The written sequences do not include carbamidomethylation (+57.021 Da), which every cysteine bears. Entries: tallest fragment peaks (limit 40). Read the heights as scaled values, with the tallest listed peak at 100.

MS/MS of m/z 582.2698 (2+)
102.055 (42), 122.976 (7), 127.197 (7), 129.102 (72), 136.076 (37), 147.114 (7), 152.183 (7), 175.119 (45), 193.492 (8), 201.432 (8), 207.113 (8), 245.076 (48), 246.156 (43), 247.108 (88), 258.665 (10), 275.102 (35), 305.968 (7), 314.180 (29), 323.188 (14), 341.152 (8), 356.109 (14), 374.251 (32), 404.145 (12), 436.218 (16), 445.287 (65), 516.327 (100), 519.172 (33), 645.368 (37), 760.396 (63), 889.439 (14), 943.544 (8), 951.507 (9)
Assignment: [Gln->pyro-Glu]-QYEDEAAKAR
ID confidence: confident
Alternatives: -
Modifications: cyclisation to pyroglutamate on the N-terminus | Chemical formula: C49H74N14O19 | Explained intensity: 82% | Bonds covered: 8 of 9 | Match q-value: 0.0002 | Source protein: Periplakin (PPL, O60437) | Residues: 1136-1145 | Taxon: Homo sapiens | Observed mass: 1162.525 Da | Order taken from the database: Q1-Y2
Annotation:
516.327 y5
247.108 a2
445.287 y4
760.396 y7
245.076 int(ED)
175.119 y1
246.156 y2
102.055 immonium E
645.368 y6
136.076 immonium Y
275.102 b2
519.172 b4
374.251 y3
314.180 y6-H2O^2+
436.218 y8-H2O^2+
889.439 y8
323.188 y6^2+
404.145 b3
258.665 y5^2+

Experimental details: Sample: Homo sapiens. The protease used was trypsin. MS used: Q Exactive HF.